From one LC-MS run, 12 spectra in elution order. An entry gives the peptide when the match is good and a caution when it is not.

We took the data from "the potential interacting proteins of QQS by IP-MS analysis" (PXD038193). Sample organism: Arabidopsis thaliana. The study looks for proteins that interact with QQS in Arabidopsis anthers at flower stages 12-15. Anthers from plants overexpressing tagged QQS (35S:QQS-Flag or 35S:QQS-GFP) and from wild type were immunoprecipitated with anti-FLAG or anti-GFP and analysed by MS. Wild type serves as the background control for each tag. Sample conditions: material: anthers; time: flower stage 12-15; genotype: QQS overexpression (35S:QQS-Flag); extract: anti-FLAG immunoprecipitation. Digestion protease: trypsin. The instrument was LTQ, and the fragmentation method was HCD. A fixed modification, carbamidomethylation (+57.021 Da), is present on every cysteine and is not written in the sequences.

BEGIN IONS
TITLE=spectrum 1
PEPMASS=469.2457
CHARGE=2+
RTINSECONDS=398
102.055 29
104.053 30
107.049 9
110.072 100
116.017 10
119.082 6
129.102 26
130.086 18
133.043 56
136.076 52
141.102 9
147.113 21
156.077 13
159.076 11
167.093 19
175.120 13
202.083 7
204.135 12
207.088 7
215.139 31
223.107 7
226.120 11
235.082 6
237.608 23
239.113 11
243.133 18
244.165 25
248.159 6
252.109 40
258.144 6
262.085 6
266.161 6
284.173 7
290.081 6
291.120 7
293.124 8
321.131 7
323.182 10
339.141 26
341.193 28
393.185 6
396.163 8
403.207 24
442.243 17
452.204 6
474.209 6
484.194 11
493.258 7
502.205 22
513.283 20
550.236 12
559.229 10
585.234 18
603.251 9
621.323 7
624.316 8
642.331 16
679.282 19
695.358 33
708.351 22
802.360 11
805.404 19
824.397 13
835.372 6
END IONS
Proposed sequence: IETTSASTK
Assignment confidence: 75%
Other possibilities: none found
Measured neutral mass: 936.477 Da
Fragment matches: {"y7": 695.358, "a2": 215.139, "immonium E": 102.055, "y1-H2O": 129.102, "y1": 147.113, "y1-NH3": 130.086, "b2": 243.133, "y8": 824.397, "y5": 493.258, "y2": 248.159}

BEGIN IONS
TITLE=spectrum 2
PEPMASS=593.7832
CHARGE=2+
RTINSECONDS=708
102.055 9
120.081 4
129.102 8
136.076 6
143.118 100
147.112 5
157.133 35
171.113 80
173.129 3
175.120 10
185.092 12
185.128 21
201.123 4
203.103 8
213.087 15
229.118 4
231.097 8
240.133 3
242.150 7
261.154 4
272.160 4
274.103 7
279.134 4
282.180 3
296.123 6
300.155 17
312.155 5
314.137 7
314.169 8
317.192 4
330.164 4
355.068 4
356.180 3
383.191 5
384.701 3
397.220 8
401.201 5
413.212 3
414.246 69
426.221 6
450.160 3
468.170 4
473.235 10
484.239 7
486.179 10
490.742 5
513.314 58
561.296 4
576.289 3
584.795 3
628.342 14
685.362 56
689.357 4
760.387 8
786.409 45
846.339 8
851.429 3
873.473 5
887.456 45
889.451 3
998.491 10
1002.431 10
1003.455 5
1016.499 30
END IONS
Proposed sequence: AIGVDEEPDNK
Assignment confidence: 65%
Other possibilities: none found
Measured neutral mass: 1185.552 Da
Fragment matches: {"a2": 157.133, "b2": 185.128, "y4": 473.235, "y9": 1002.431, "immonium E": 102.055, "y1-H2O": 129.102, "y7": 846.339, "b3": 242.150, "y1": 147.112, "y2": 261.154}

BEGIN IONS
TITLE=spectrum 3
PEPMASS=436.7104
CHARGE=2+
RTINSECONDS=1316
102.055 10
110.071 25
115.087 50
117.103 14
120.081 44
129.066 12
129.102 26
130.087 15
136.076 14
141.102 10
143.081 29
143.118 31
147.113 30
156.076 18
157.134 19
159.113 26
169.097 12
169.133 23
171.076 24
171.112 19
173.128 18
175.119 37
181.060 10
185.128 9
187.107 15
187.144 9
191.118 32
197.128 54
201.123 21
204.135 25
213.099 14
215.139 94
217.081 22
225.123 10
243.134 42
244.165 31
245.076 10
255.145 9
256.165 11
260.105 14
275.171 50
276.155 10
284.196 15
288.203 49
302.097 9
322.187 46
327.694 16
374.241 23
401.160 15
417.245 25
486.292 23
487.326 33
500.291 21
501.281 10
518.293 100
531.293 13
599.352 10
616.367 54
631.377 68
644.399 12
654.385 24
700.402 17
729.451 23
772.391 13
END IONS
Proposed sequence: VCLVGMGH
Assignment confidence: 50%
Other possibilities: none found
Measured neutral mass: 871.406 Da
Fragment matches: {"immonium H": 110.071, "y1": 156.076, "y4": 401.160, "y2": 213.099, "b2": 260.105}

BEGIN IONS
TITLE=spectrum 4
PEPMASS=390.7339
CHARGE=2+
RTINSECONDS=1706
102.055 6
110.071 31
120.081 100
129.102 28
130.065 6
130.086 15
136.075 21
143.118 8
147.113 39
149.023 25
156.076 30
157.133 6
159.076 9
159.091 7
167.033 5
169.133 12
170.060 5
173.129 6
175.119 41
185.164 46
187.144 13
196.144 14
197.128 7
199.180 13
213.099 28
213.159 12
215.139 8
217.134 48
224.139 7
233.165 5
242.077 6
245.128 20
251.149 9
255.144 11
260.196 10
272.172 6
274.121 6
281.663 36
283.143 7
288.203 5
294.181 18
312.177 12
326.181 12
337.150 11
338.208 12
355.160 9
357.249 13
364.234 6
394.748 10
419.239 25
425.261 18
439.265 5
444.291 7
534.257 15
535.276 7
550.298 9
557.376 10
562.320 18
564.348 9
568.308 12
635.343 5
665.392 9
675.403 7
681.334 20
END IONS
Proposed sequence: LVELLGH
Assignment confidence: 85%
Other possibilities: none found
Chemical formula: C36H61N9O10
Precursor mass error: -1.1 ppm
Backbone bonds with an ion: 5 of 6
Measured neutral mass: 779.453 Da
Fragment matches: {"a2": 185.164, "immonium H": 110.071, "y1": 156.076, "y2": 213.099, "y3": 326.181, "y5": 568.308, "b2": 213.159, "y5-H2O": 550.298, "immonium E": 102.055, "y4": 439.265}

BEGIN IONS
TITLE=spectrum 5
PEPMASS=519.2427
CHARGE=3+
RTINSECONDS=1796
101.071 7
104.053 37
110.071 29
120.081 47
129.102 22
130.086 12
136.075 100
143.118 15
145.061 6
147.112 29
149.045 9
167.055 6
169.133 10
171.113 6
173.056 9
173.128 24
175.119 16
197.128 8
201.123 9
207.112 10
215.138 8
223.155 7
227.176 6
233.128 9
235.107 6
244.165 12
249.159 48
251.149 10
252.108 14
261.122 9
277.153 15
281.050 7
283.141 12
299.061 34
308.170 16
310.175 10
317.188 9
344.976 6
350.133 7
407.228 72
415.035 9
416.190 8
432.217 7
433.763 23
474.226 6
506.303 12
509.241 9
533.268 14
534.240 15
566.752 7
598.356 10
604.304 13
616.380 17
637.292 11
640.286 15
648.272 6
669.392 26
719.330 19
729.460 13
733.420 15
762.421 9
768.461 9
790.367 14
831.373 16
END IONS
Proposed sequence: LYFDSVGHYSRPD
Assignment confidence: 85%
Other possibilities: none found
Chemical formula: C71H98N18O22
Precursor mass error: -2.6 ppm
Backbone bonds with an ion: 6 of 12
Measured neutral mass: 1554.706 Da
Fragment matches: {"immonium Y": 136.075, "a2": 249.159, "immonium F": 120.081, "immonium H": 110.071, "y7": 831.373, "b2": 277.153, "y11++": 640.286, "y5": 637.292, "y9++": 509.241, "y7++": 416.190, "y10++": 566.752, "int FDS": 350.133, "y4": 474.226}

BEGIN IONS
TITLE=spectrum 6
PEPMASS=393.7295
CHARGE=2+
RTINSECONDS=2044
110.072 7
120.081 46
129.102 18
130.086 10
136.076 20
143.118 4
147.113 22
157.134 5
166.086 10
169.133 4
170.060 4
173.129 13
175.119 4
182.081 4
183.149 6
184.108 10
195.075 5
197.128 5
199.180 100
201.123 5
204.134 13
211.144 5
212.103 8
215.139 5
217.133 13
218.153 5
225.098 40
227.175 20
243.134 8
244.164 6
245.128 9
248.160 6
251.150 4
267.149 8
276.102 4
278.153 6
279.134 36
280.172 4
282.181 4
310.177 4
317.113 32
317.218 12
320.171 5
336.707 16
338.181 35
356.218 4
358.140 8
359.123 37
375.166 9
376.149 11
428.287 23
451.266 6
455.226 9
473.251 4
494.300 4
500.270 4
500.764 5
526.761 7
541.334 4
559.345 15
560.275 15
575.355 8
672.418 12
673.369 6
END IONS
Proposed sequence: LISHLGF
Assignment confidence: 60%
Other possibilities: none found
Measured neutral mass: 785.444 Da
Fragment matches: {"a2": 199.180, "immonium F": 120.081, "int ISH": 338.181, "b2": 227.175, "b4-H2O++": 217.133, "y1": 166.086, "immonium H": 110.072, "b4": 451.266, "y6": 673.369, "int ISH-H2O": 320.171, "y4": 473.251}

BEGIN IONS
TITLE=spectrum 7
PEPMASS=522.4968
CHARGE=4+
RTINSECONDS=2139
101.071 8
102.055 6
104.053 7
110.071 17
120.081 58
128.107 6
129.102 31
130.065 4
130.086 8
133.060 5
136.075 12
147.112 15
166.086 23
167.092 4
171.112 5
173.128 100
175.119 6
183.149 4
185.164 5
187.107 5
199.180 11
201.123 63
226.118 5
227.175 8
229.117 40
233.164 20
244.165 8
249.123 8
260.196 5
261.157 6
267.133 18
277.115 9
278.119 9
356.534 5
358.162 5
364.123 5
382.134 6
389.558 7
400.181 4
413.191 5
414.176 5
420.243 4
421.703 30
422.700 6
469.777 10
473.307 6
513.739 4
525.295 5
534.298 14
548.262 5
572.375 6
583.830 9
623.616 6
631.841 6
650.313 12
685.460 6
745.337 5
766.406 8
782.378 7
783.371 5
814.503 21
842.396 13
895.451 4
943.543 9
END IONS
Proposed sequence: SIEDHLFCIQGHPEYNK
Assignment confidence: 90%
Other possibilities: none found
Chemical formula: C92H135N25O29S
Precursor mass error: +0.1 ppm
Backbone bonds with an ion: 7 of 16
Species: Arabidopsis thaliana
Measured neutral mass: 2085.958 Da
Fragment matches: {"a2": 173.128, "b2": 201.123, "immonium F": 120.081, "y1-H2O": 129.102, "b7++": 421.703, "immonium H": 110.071, "y1": 147.112, "b7": 842.396, "immonium Y": 136.075, "y5": 650.313, "immonium Q": 101.071, "y1-NH3": 130.086, "y2": 261.157, "immonium E": 102.055, "y7++": 422.700, "int EDH": 382.134, "int EDH-H2O": 364.123, "y13+++": 548.262, "int IED": 358.162}

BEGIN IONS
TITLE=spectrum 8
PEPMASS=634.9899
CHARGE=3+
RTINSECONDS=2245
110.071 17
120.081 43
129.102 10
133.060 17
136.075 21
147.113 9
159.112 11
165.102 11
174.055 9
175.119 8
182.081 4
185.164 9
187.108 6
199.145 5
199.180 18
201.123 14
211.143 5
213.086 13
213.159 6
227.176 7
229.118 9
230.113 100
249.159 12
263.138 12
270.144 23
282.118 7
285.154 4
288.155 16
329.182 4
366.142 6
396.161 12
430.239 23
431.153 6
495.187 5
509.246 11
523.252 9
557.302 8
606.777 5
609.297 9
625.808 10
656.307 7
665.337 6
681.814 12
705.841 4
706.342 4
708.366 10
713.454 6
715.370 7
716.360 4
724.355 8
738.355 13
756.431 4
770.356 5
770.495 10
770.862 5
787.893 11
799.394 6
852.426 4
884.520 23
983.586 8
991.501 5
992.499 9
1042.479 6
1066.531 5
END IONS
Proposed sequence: GSHNIGVAMATEHGLVVPN
Assignment confidence: 99%
Other possibilities: none found
Chemical formula: C81H131N25O26S
Precursor mass error: +3.2 ppm
Backbone bonds with an ion: 9 of 18
Measured neutral mass: 1901.948 Da
Fragment matches: {"y2": 230.113, "immonium H": 110.071, "y1": 133.060, "y2-NH3": 213.086, "b15++": 738.355, "b14++": 681.814, "b4": 396.161, "b16++": 787.893, "b5": 509.246, "b3": 282.118, "b7": 665.337, "int NIG": 285.154, "y3": 329.182}

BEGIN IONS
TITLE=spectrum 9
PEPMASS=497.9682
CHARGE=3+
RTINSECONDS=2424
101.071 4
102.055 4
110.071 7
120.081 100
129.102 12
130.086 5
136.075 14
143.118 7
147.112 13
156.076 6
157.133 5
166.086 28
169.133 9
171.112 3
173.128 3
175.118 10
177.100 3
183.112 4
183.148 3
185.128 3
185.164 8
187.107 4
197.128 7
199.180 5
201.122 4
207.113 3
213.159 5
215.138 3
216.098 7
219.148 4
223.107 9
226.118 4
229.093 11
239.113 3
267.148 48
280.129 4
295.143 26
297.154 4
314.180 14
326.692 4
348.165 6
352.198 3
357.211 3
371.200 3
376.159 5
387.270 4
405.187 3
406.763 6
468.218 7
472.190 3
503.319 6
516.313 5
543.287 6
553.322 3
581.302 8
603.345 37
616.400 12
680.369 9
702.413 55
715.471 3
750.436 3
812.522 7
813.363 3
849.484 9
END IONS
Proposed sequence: TQTHLVPVLATAIK
Assignment confidence: 90%
Other possibilities: none found
Chemical formula: C68H118N18O19
Precursor mass error: +0.5 ppm
Backbone bonds with an ion: 7 of 13
Measured neutral mass: 1490.883 Da
Fragment matches: {"y1": 147.112, "y1-H2O": 129.102, "y6": 616.400, "b6": 680.369, "b5": 581.302, "immonium H": 110.071, "y8": 812.522, "b4": 468.218, "y8++": 406.763, "y5": 503.319, "y1-NH3": 130.086, "immonium Q": 101.071, "y7": 715.471}

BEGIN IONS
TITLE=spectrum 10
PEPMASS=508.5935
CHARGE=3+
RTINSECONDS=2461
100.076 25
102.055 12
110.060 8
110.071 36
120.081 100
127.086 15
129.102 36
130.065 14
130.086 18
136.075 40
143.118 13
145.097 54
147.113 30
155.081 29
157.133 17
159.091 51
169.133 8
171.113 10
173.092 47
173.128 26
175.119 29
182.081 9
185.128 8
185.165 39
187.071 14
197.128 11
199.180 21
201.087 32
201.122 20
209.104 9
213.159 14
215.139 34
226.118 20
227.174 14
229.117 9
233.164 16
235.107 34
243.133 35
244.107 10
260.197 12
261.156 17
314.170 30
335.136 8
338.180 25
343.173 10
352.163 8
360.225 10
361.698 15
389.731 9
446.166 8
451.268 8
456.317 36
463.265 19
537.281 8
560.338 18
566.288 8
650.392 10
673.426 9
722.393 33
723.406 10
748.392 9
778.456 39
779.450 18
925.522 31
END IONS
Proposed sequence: DFGEETTALSIVNK
Assignment confidence: 50%
Other possibilities: LELCGLDPAELHR via the M+1 peak 5%
Measured neutral mass: 1522.759 Da
Fragment matches, assuming the first: {"immonium F": 120.081, "y1-H2O": 129.102, "a2": 235.107, "y1": 147.113, "y1-NH3": 130.086, "y5": 560.338, "y2": 261.156, "immonium E": 102.055, "y3": 360.225, "y6": 673.426}

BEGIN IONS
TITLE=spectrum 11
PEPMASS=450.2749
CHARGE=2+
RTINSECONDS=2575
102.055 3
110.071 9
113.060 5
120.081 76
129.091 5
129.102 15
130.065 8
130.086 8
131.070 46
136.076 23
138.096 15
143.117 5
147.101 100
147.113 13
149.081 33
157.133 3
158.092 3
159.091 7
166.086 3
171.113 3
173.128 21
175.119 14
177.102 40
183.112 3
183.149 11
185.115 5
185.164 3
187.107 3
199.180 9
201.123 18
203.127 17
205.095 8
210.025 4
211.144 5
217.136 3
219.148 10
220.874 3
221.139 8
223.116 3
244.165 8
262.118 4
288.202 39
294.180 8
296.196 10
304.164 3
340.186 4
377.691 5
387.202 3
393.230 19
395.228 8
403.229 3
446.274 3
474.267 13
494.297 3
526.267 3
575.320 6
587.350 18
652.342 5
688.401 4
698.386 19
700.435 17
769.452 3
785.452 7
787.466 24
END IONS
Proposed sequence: IPIEWLK via the M+1 peak
Assignment confidence: 80%
Other possibilities: none found
Measured neutral mass: 898.535 Da (M+1 peak)
Fragment matches: {"y6++": 393.230, "y1-H2O": 129.102, "y1": 147.113, "a2": 183.149, "y1-NH3": 130.086, "immonium W": 159.091, "y6": 785.452, "y4": 575.320, "b2": 211.144, "y5": 688.401, "immonium E": 102.055, "y3": 446.274}

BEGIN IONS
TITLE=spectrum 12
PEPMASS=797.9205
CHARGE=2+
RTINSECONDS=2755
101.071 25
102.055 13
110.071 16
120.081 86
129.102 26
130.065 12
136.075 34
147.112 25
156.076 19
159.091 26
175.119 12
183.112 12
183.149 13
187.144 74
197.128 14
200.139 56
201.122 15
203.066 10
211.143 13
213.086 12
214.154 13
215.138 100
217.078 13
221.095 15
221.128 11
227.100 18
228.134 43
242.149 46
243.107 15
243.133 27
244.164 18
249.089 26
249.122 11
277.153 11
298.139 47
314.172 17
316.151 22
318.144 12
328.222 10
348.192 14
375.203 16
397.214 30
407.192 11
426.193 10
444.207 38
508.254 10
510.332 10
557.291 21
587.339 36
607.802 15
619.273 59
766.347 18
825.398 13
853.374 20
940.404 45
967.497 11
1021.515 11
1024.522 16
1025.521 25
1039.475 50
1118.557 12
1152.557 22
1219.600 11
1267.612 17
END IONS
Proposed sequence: TLINQSLNWQHQL
Assignment confidence: 80%
Other possibilities: none found
Measured neutral mass: 1593.826 Da
Fragment matches: {"b2": 215.138, "a2": 187.144, "y2-H2O": 242.149, "y3": 397.214, "y2-NH3": 243.133, "immonium W": 159.091, "y8": 1025.521, "immonium Q": 101.071, "y10": 1267.612, "immonium H": 110.071, "b2-H2O": 197.128, "y6": 825.398, "b3": 328.222, "y4-NH3": 508.254}